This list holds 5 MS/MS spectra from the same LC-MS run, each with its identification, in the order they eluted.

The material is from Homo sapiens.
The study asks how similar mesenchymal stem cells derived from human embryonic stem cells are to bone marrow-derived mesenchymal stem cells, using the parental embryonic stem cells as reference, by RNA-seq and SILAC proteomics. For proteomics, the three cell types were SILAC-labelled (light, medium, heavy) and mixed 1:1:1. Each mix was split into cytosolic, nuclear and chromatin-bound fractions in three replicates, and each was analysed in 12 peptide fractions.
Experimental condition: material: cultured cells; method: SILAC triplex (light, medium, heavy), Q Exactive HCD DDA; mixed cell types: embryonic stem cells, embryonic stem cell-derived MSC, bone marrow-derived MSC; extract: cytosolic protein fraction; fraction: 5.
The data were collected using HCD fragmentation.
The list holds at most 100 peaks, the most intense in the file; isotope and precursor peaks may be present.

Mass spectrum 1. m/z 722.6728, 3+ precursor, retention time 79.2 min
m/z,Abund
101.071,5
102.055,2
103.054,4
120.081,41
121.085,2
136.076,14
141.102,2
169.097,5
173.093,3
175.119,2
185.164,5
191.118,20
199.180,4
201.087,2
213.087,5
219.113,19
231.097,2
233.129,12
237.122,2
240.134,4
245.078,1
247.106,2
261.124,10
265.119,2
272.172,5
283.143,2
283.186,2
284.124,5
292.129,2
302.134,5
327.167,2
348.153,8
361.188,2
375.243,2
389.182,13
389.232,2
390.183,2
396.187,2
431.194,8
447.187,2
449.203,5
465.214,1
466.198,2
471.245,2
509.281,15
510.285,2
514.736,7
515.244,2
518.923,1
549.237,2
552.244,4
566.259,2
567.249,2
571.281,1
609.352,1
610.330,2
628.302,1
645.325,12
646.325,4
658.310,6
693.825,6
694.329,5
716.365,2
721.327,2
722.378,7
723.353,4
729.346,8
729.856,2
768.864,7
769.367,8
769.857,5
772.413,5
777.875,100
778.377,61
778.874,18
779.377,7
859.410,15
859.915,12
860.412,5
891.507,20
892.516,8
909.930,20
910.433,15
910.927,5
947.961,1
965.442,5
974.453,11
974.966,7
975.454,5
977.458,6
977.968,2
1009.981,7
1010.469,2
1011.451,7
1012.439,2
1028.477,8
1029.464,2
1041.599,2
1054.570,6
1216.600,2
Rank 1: FAETYPAASSLPNGDC(+57.02)GRPR
Certainty: confident, 99%
Could also be: n/a
Peak assignments: 175.119 = y1+, 272.172 = y2+, 645.325 = y5+, 1028.477 = y9+, 514.736 = y9++, 571.281 = y10++, 658.310 = y12++, 693.825 = y13++, 729.346 = y14++, 777.875 = y15++, 859.410 = y16++, 909.930 = y17++, 974.453 = y18++, 1009.981 = y19++, 219.113 = b2+, 348.153 = b3+, 449.203 = b4+, 628.302 = y5-NH3+, 1010.469 = y9-H2O+, 1011.451 = y9-NH3+, 768.864 = y15-H2O++, 769.367 = y15-NH3++, 965.442 = y18-H2O++, 431.194 = b4-H2O+, 191.118 = a2+, 141.102 = int(PA-CO), 169.097 = int(PA), 173.093 = int(AE-CO), 201.087 = int(AE), 213.087 = int(ET-H2O), 231.097 = int(ET), 233.129 = int(YP-CO), 237.122 = int(TY-CO), 240.134 = int(PAA), 247.106 = int(TY-H2O), 261.124 = int(YP), 265.119 = int(TY), 284.124 = int(AET-H2O), 302.134 = int(AET), 327.167 = int(PAAS), 102.055 = Imm-E, 120.081 = Imm-F, 136.076 = Imm-Y, 121.085 = Imm-F isotope, 646.325 = y5+ isotope, 694.329 = y13++ isotope, 778.377 = y15++ isotope, 778.874 = y15++ 2nd isotope, 779.377 = y15++ 3rd isotope, 859.915 = y16++ isotope, 860.412 = y16++ 2nd isotope, 910.433 = y17++ isotope, 910.927 = y17++ 2nd isotope

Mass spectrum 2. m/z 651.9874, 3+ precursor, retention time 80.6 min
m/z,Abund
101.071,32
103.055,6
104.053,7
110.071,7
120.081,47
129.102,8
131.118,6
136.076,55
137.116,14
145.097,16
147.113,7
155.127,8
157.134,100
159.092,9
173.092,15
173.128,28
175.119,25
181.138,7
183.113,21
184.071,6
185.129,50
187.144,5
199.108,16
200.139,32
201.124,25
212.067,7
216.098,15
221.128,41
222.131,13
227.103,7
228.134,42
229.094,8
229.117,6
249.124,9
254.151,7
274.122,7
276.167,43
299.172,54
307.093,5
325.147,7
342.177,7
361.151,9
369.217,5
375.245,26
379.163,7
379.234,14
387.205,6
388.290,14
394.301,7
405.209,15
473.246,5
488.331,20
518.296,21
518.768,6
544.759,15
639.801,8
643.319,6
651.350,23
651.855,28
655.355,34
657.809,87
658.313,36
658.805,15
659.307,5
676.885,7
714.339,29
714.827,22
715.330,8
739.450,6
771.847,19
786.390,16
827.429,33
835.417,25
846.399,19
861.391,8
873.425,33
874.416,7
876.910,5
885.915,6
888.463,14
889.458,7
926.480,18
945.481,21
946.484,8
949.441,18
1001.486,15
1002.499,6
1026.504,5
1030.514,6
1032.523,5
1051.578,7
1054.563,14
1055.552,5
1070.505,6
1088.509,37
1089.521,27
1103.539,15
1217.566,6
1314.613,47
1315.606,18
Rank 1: AINLNNPESQSMHLETR
Certainty: confident, 99%
Could also be: n/a
Peak assignments: 175.119 = y1+, 276.167 = y2+, 405.209 = y3+, 518.296 = y4+, 655.355 = y5+, 786.390 = y6+, 873.425 = y7+, 1001.486 = y8+, 1088.509 = y9+, 544.759 = y9++, 1217.566 = y10+, 1314.613 = y11+, 657.809 = y11++, 714.827 = y12++, 771.847 = y13++, 185.129 = b2+, 299.172 = b3+, 387.205 = y3-H2O+, 1070.505 = y9-H2O+, 876.910 = y15-NH3++, 157.134 = a2+, 199.108 = int(PE-CO), 200.139 = int(IN-CO), 216.098 = int(SQ), 227.103 = int(PE), 228.134 = int(IN), 229.094 = int(NN), 342.177 = int(NLN), 101.071 = Imm-Q, 104.053 = Imm-M, 110.071 = Imm-H, 658.313 = y11++ isotope, 715.330 = y12++ isotope, 1089.521 = y9+ isotope, 1315.606 = y11+ isotope

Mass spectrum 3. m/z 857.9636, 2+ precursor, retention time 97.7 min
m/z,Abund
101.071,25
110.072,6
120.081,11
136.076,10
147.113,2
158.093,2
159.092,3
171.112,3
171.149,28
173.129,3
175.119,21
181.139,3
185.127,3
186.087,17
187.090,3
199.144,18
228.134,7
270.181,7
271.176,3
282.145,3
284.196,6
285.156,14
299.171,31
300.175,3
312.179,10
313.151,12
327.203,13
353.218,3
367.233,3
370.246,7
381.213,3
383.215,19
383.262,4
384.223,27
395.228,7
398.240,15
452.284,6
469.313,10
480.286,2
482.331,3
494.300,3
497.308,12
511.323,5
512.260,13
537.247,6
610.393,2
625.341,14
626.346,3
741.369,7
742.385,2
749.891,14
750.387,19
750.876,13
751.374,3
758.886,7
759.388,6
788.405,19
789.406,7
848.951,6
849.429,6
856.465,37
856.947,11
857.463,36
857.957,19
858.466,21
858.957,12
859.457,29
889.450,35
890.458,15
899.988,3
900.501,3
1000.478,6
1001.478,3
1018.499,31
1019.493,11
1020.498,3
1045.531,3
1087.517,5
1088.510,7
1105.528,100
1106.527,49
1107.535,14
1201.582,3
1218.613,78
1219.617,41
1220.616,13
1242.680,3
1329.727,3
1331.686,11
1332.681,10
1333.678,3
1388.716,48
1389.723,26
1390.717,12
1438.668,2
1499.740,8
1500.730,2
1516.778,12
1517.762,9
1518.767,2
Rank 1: VVQGLLSETYLEAHR
Certainty: confident, 99%
Could also be: n/a
Peak assignments: 175.119 = y1+, 312.179 = y2+, 383.215 = y3+, 512.260 = y4+, 625.341 = y5+, 788.405 = y6+, 889.450 = y7+, 1018.499 = y8+, 1105.528 = y9+, 1218.613 = y10+, 1331.686 = y11+, 1388.716 = y12+, 1516.778 = y13+, 758.886 = y13++, 199.144 = b2+, 327.203 = b3+, 384.223 = b4+, 497.308 = b5+, 610.393 = b6+, 158.093 = y1-NH3+, 1000.478 = y8-H2O+, 1087.517 = y9-H2O+, 1088.510 = y9-NH3+, 1201.582 = y10-NH3+, 1499.740 = y13-NH3+, 749.891 = y13-H2O++, 750.387 = y13-NH3++, 480.286 = b5-NH3+, 171.149 = a2+, 469.313 = a5+, 848.951 = parent-H2O++, 857.957 = parent++, 171.112 = int(GL), 186.087 = int(QG), 228.134 = int(VQ), 284.196 = int(GLL), 285.156 = int(VQG), 299.171 = int(QGL), 398.240 = int(VQGL), 101.071 = Imm-Q, 110.072 = Imm-H, 136.076 = Imm-Y, 187.090 = int(QG) isotope, 300.175 = int(QGL) isotope, 626.346 = y5+ isotope, 759.388 = y13++ isotope, 789.406 = y6+ isotope, 858.466 = parent++ isotope, 890.458 = y7+ isotope, 1001.478 = y8-H2O+ isotope, 1106.527 = y9+ isotope, 1107.535 = y9+ 2nd isotope, 1219.617 = y10+ isotope, 1220.616 = y10+ 2nd isotope, 1332.681 = y11+ isotope, 1333.678 = y11+ 2nd isotope, 1389.723 = y12+ isotope, 1390.717 = y12+ 2nd isotope

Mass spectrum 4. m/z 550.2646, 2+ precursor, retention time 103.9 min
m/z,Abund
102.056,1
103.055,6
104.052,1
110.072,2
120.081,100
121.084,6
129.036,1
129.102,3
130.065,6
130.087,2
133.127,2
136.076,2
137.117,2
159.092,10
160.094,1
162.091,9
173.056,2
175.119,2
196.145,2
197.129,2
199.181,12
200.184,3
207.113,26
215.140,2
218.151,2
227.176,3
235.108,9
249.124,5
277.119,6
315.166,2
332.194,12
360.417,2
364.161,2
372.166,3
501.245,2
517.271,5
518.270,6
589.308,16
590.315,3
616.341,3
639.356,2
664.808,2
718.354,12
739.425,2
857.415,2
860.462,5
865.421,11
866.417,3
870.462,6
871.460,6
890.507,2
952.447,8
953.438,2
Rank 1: FSFEAWNAK
Certainty: confident, 99%
Could also be: n/a
Peak assignments: 218.151 = y2+, 332.194 = y3+, 518.270 = y4+, 589.308 = y5+, 718.354 = y6+, 865.421 = y7+, 952.447 = y8+, 235.108 = b2+, 129.102 = y1-H2O+, 130.087 = y1-NH3+, 315.166 = y3-NH3+, 501.245 = y4-NH3+, 364.161 = b3-H2O+, 207.113 = a2+, 249.124 = int(FE-CO), 277.119 = int(FE), 372.166 = int(AWN), 102.056 = Imm-E, 120.081 = Imm-F, 159.092 = Imm-W, 121.084 = Imm-F isotope, 160.094 = Imm-W isotope, 590.315 = y5+ isotope, 866.417 = y7+ isotope

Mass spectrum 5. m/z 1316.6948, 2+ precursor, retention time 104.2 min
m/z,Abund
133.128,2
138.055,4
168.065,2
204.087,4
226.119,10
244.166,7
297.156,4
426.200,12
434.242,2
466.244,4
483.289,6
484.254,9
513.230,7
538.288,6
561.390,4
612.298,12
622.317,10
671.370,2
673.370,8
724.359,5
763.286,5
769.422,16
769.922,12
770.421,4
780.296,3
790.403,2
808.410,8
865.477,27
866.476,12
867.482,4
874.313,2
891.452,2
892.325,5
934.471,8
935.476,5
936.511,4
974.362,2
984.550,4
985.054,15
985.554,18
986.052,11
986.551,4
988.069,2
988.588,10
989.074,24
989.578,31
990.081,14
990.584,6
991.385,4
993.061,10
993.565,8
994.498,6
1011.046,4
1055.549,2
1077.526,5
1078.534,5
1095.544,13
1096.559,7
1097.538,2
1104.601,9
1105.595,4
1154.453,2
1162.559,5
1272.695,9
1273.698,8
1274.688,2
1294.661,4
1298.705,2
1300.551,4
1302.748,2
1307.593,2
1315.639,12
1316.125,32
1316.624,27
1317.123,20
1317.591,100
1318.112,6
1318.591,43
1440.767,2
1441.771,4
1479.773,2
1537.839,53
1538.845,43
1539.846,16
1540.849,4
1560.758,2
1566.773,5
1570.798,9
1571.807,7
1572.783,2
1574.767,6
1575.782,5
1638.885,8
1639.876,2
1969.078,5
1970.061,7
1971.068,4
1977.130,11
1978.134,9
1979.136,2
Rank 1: VSPQAEPVWTPPAPAPAAPPSTPAAPK
Certainty: confident, 98%
Could also be: n/a
Peak assignments: 244.166 = y2+, 483.289 = y5+, 671.370 = y7+, 865.477 = y9+, 936.511 = y10+, 1104.601 = y12+, 1272.695 = y14+, 1537.839 = y17+, 769.422 = y17++, 1638.885 = y18+, 1011.046 = y21++, 612.298 = b6+, 808.410 = b8+, 994.498 = b9+, 1095.544 = b10+, 790.403 = b8-H2O+, 1077.526 = b10-H2O+, 297.156 = int(PQA), 426.200 = int(PQAE), 434.242 = int(PPAPA), 484.254 = int(PVWT), 622.317 = int(PQAEPV), 769.922 = y17++ isotope, 770.421 = y17++ 2nd isotope, 866.476 = y9+ isotope, 867.482 = y9+ 2nd isotope, 1078.534 = b10-H2O+ isotope, 1105.595 = y12+ isotope, 1273.698 = y14+ isotope, 1538.845 = y17+ isotope, 1539.846 = y17+ 2nd isotope, 1540.849 = y17+ 3rd isotope, 1639.876 = y18+ isotope